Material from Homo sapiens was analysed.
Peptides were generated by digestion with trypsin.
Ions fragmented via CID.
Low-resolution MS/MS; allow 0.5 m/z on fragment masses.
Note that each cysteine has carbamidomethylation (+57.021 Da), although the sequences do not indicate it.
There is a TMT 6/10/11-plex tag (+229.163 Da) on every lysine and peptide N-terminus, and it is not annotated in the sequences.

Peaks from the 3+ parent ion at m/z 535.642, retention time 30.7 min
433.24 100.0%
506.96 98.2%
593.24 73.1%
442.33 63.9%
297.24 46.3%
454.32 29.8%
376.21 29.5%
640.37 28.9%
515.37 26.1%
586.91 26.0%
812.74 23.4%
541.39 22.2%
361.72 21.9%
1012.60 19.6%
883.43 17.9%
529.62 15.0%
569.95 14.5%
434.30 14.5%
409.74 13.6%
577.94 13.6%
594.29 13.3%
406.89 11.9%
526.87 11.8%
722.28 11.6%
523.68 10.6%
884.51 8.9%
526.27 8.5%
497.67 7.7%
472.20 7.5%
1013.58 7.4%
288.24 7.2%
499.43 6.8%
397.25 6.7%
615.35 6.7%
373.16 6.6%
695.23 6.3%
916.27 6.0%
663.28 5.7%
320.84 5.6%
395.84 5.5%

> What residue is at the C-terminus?
It is lysine (K).

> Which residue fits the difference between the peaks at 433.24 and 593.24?
The observed gap, 160.00, agrees with the residue mass of cysteine (C) with carbamidomethylation, 160.03.

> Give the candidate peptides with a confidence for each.
* IVVVGDAECGK [near certain]

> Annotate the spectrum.
297.24: y3 2+; 320.84: b4 2+; 361.72: y4 2+; 376.21: y1; 397.25: y5 2+; 406.89: b6 2+; 433.24: y2; 434.30: y2 13C; 442.33: b7 2+ or b2; 497.67: b8-H2O 2+; 506.96: b8 2+; 523.68: y8-H2O 2+; 529.62: precursor-H2O 3+; 541.39: b3; 577.94: b9-H2O 2+; 586.91: b9 2+; 593.24: y3; 594.29: y3 13C; 615.35: b10 2+; 640.37: b4; 722.28: y4; 883.43: b7; 884.51: b7 13C; 1012.60: b8; 1013.58: b8 13C

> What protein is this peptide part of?
Rho-related GTP-binding protein RhoN (RND2, P52198), residues 10 to 20.

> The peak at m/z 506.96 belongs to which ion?
m/z 506.96 is b8 2+: the first 8 residues (IVVVGDAE), charge 2+.

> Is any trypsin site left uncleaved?
No missed cleavages.